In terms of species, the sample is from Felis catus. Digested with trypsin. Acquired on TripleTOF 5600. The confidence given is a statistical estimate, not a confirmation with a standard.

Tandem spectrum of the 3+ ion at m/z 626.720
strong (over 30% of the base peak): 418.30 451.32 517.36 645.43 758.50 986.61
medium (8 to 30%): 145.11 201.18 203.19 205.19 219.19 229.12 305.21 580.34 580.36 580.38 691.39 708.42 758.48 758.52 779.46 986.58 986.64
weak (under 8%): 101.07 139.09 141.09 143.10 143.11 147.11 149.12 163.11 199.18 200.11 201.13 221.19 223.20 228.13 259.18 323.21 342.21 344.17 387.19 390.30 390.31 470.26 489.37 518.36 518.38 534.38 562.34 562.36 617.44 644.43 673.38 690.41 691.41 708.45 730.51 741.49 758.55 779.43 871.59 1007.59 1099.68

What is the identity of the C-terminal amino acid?
Lysine, K.

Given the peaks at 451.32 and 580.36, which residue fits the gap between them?
Observed difference: 129.04. Matching residue: glutamate (E). Residue mass: 129.04.

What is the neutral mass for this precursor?
With 1.00728 as the proton mass, (m/z − 1.00728) × 3 = 1877.138 Da.

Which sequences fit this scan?
* [iTRAQ8plex]-LVQLLDLAQEK[iTRAQ8plex] [confident]

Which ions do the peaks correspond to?
228.13: int VQ, 229.12: int LD, 305.21: intact tag, 390.30: a1, 418.30: b1, 451.32: y1, 470.26: int QLLD, 489.37: a2, 517.36: b2, 580.36: y2, 617.44: a3, 645.43: b3, 690.41: y3-18, 691.39: y3-17, 708.42: y3, 730.51: a4, 741.49: b4-17, 758.50: b4, 779.46: y4, 871.59: b5, 986.61: b6, 1099.68: b7